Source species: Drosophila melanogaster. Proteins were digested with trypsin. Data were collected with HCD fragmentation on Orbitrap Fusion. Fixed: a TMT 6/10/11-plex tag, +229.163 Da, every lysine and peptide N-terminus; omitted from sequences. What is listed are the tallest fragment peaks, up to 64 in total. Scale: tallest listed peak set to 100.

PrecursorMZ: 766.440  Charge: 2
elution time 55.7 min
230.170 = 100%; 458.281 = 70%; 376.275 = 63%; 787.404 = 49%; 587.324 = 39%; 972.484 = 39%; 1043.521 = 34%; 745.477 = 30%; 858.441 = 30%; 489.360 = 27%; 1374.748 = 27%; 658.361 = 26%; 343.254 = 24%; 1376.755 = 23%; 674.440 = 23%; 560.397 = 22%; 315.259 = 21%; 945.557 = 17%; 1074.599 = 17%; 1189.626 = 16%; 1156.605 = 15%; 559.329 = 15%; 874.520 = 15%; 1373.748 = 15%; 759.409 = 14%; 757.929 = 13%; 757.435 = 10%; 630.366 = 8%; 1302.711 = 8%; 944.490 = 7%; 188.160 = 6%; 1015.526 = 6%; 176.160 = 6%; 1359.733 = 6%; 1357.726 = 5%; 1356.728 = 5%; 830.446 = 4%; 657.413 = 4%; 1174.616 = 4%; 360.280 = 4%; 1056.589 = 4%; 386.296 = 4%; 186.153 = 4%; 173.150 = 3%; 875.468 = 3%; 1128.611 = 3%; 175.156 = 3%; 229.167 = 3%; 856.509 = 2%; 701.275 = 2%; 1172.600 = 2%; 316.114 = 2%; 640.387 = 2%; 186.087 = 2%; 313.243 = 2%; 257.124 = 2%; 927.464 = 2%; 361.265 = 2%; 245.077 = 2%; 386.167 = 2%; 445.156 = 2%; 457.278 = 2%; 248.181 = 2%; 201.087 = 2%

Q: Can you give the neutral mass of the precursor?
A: Take the m/z, subtract 1.00728, multiply what remains by 2, and you get 1530.865 Da.

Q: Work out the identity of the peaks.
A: [(376.275, "y_1 +K"), (489.360, "y_2 +L"), (560.397, "y_3 +A"), (674.440, "y_4 +N"), (745.477, "y_5 +A"), (874.520, "y_6 +E"), (945.557, "y_7 +A"), (1074.599, "y_8 +E"), (1189.626, "y_9 +D"), (343.254, "b_1 +L"), (458.281, "b_2 +D"), (587.324, "b_3 +E"), (658.361, "b_4 +A"), (787.404, "b_5 +E"), (858.441, "b_6 +A"), (972.484, "b_7 +N"), (1043.521, "b_8 +A"), (1156.605, "b_9 +L"), (657.413, "y_4-NH3"), (856.509, "y_6-H2O"), (1056.589, "y_8-H2O"), (1172.600, "y_9-NH3"), (315.259, "a_1"), (559.329, "a_3"), (630.366, "a_4"), (759.409, "a_5"), (830.446, "a_6"), (944.490, "a_7"), (1015.526, "a_8"), (1128.611, "a_9"), (757.435, "prec-H2O^2"), (757.929, "prec-NH3^2"), (186.087, "internal AN"), (201.087, "internal EA"), (245.077, "internal DE"), (257.124, "internal ANA"), (316.114, "internal DEA"), (386.167, "internal AEAN"), (445.156, "internal DEAE"), (230.170, "whole tag")]

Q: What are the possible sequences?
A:
* LDEAEANALK, probability 0.99

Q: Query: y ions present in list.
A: y1, y2, y3, y4, y5, y6, y7, y8 and y9.

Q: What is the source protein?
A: Myosin heavy chain, muscle (Mhc, P05661), residues 1796 to 1805 (not unique: other genes encoding it, 1).

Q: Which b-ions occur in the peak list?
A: b1, b2, b3, b4, b5, b6, b7, b8 and b9.

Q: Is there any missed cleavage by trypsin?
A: Zero.